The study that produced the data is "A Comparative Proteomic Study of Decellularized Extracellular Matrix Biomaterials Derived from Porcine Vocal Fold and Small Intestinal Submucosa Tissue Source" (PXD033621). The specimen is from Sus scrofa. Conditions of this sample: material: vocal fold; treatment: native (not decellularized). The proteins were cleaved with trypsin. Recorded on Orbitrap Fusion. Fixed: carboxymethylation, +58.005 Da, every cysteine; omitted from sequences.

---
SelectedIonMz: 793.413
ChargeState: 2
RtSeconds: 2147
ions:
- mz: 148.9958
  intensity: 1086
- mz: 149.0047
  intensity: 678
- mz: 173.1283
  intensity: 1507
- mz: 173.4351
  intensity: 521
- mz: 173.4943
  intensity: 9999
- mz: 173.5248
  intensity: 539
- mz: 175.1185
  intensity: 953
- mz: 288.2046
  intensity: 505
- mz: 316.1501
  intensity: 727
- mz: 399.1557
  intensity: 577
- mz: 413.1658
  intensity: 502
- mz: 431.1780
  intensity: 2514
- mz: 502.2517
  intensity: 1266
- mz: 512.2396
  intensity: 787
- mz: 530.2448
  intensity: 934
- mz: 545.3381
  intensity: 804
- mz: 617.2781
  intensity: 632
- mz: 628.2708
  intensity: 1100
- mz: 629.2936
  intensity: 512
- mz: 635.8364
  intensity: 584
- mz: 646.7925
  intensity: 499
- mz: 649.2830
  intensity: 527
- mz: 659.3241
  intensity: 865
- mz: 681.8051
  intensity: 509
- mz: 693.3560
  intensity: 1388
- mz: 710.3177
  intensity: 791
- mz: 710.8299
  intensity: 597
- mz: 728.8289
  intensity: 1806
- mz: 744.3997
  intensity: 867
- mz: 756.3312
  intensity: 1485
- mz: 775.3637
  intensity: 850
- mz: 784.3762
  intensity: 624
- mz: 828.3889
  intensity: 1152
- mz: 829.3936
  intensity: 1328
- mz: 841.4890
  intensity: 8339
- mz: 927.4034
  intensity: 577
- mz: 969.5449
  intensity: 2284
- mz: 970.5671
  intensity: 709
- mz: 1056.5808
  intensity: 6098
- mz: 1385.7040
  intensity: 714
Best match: SLDDVSQPAQELKR (0.99)
Theoretical neutral mass: 1584.8107 Da; Share of listed intensity explained: 51%; Observed mass: 1584.811 Da; Order not fixed by the main ion series: S1-L2, P8-Q10, E11-K13
Peak assignments: y7 at 841.4890, y9 at 1056.5808, b4 at 431.1780, y8 at 969.5449, a2 at 173.1283, y12++ at 693.3560, a5 at 502.2517, y1 at 175.1185, b5 at 530.2448, y4 at 545.3381, b5-H2O at 512.2396, b3 at 316.1501, y12 at 1385.7040, b6 at 617.2781, y11++ at 635.8364, b4-H2O at 413.1658